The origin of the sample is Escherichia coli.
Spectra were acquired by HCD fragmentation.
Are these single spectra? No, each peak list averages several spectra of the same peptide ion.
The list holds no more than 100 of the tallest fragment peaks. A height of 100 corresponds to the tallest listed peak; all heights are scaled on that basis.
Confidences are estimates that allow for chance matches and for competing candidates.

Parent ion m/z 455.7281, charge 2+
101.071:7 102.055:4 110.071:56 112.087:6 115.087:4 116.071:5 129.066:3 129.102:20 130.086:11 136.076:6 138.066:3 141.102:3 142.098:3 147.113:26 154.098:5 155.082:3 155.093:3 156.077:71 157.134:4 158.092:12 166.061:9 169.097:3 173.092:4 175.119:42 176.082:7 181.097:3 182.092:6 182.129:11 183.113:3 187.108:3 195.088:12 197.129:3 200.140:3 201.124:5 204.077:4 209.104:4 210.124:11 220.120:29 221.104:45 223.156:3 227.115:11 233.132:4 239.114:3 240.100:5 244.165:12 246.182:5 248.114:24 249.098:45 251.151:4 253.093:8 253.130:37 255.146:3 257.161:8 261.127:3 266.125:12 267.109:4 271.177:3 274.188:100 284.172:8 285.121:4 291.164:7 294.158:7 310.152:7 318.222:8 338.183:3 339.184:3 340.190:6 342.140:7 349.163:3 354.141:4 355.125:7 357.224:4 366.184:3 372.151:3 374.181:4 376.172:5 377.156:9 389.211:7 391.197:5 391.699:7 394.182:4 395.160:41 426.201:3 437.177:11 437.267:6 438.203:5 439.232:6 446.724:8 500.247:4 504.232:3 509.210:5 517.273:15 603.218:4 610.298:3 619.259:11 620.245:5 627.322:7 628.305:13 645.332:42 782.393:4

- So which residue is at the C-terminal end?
  Arginine [R].

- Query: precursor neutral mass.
  It is 909.442 Da, since (m/z − 1.00728) × 2 gives that value.

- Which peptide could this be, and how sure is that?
  QHQQDVR
Reliability: confident, 99%

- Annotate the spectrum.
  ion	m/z
a1	101.07
imm. H	110.07
imm. R-NH3	112.09
y1-NH3	158.09
y1	175.12
b2-H2O	248.11
b2-NH3	249.10
y2-NH3	257.16
b2	266.13
y2	274.19
a3	366.18
internal QQD	372.15
b3-H2O	376.17
b3-NH3	377.16
y3	389.21
y6^2	391.70
b3	394.18
prec-H2O^2	446.72
y4-NH3	500.25
b4-H2O	504.23
internal HQQD	509.21
y4	517.27
b5-H2O	619.26
b5-NH3	620.25
y5-H2O	627.32
y5-NH3	628.31
y5	645.33
y6	782.39

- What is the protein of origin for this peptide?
  Outer-membrane lipoprotein LolB (lolB, P61320), residues 41 to 47.

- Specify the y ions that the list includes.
  y1, y2, y3, y4, y5 and y6.

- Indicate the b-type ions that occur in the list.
  b2 and b3.